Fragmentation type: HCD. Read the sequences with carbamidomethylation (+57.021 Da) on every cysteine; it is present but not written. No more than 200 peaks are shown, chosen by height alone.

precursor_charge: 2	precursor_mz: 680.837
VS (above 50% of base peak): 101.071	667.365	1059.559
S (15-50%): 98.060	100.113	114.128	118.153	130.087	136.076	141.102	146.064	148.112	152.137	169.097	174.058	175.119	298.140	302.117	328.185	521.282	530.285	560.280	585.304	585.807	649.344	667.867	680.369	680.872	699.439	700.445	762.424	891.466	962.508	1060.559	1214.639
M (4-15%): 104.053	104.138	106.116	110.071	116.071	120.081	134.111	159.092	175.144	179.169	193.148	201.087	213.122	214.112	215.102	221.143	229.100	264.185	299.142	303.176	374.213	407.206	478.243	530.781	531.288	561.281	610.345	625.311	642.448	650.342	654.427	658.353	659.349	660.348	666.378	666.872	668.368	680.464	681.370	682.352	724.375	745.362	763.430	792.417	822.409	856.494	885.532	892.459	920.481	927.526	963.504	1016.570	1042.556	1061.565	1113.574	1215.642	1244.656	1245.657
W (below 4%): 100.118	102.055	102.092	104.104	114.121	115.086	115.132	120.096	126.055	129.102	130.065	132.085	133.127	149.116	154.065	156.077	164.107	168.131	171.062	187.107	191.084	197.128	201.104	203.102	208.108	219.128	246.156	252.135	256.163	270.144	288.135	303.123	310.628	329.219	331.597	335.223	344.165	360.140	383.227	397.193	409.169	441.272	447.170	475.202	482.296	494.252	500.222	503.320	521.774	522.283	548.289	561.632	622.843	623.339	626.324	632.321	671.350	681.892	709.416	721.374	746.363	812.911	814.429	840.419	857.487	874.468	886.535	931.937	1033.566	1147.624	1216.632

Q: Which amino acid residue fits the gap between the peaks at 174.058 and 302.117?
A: Measured gap 128.059 versus residue mass 128.059: a match to glutamine (Q).

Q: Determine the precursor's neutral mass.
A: Subtract 1.00728 from the m/z and multiply the result by 2: 1359.659 Da.

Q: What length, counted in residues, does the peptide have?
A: The peptide is 11 residues long.

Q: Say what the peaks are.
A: 1059.56 is y9+; 101.07 is immonium Q; 1060.56 is y9+ isotope; 174.06 is b1+; 530.29 is y9++; 649.34 is y5+; 298.14 is internal-PAE; 585.30 is y10-H2O++; 762.42 is y6+; 146.06 is a1+; 962.51 is y8+; 891.47 is y7+; 521.28 is y4+; 175.12 is y1+; 585.81 is y10-H2O++ isotope; 302.12 is b2+; 104.05 is immonium M; 374.21 is y3+; 120.08 is immonium F; 650.34 is y5+ isotope; 763.43 is y6+ isotope; 1061.57 is y9+ 2nd isotope; 303.18 is y2+; 299.14 is internal-PAE isotope; 963.50 is y8+ isotope; 522.28 is y4+ isotope; 102.06 is immonium E; 632.32 is y5-NH3+; 521.77 is y9-NH3++; 303.12 is b2+ isotope

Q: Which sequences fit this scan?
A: [Acetyl]-MQPAEIQFAQR
Probability: 0.99
Alternative assignments: none found

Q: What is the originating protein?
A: Ribosomal RNA processing protein 1 homolog B (RRP1B, Q14684), residues 5 to 15.

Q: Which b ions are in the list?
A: b1 and b2.

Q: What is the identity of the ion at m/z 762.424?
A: m/z 762.424 is due to y6+, that is, the last 6 residues (IQFAQR), charge 1+.

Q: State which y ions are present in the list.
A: y1, y2, y3, y4, y5, y6, y7, y8 and y9.